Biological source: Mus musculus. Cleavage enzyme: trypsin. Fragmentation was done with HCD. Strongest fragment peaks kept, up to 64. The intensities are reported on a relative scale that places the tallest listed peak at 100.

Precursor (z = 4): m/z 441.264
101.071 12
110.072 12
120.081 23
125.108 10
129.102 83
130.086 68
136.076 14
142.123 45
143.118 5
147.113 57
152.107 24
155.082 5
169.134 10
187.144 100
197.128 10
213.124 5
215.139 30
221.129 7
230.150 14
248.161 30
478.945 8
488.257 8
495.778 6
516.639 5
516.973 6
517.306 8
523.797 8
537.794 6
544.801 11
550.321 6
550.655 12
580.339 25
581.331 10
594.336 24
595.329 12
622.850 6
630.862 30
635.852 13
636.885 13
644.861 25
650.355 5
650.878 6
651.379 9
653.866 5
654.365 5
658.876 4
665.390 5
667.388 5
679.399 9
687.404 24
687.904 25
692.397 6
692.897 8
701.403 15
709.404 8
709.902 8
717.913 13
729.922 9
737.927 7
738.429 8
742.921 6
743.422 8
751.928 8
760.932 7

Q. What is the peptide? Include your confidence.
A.
1. LTLTFNRTRQAVITK: 0.99

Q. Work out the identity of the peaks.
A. 101.071 immonium Q | 120.081 immonium F | 129.102 y1-H2O | 130.086 y1-NH3 | 147.113 y1 | 187.144 a2 | 197.128 b2-H2O | 215.139 b2 | 230.150 y2-H2O | 248.161 y2 | 478.945 y12³⁺ | 516.639 y13³⁺ | 516.973 y13³⁺ isotope | 517.306 y13³⁺ 2nd isotope | 550.321 y14³⁺ | 658.876 y11-NH3²⁺ | 667.388 y11²⁺ | 692.397 b12-H2O²⁺ | 692.897 b12-H2O²⁺ isotope | 701.403 b12²⁺ | 709.404 y12-NH3²⁺ | 709.902 y12-NH3²⁺ isotope | 717.913 y12²⁺

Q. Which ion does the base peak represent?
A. The ion a2 gives the peak at m/z 187.144; it corresponds to the first 2 residues (LT), charge 1+, minus CO.

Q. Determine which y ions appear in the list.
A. y1, y2, y11, y12, y13 and y14.